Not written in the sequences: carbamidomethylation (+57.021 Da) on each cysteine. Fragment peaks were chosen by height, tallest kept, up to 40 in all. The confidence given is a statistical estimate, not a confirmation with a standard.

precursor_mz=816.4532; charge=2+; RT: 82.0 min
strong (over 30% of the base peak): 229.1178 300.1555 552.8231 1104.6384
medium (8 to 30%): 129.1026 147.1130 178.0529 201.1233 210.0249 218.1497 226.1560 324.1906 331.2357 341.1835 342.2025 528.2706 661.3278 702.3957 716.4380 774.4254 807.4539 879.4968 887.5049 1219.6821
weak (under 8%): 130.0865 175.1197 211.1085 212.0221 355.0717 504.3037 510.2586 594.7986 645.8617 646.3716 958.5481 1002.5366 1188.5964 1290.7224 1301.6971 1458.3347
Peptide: EVLADPKYGSQILAK
Chance of being right: 99%
Also possible: nothing close
Mods: none
Molecular formula: C74H122N18O23
Mass error: -0.7 ppm
Cleavages seen: 11 of 14
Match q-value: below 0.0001
Taxon: Pseudomonas aeruginosa
Neutral mass: 1630.892 Da
Fragment annotation:
y1-H2O 129.1026
y1-NH3 130.0865
y1 147.1130
a2 201.1233
b2-H2O 211.1085
y2 218.1497
int PK 226.1560
b2 229.1178
int LAD 300.1555
b3-H2O 324.1906
y3 331.2357
int DPK 341.1835
b3 342.2025
y9 2+ 504.3037
b5-H2O 510.2586
b5 528.2706
y10 2+ 552.8231
b11 2+ 594.7986
y12 2+ 645.8617
y13 2+ 702.3957
y7 716.4380
precursor-H2O 2+ 807.4539
y8 879.4968
y10 1104.6384
b11 1188.5964
y11 1219.6821
y12 1290.7224
b12 1301.6971

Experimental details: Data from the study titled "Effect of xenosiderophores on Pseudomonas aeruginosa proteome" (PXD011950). The sample under study is from Pseudomonas aeruginosa PAO1. The study asks how Pseudomonas aeruginosa changes its proteome when it senses siderophores made by other microbes (xenosiderophores). PAO1 was grown under iron starvation with or without different xenosiderophores, and cell lysates were analysed by shotgun proteomics in biological triplicates. Recorded for this sample: strain: PAO1; material: cell lysate; medium: iron-starvation medium. enzyme=trypsin. The measurements were made on Q Exactive.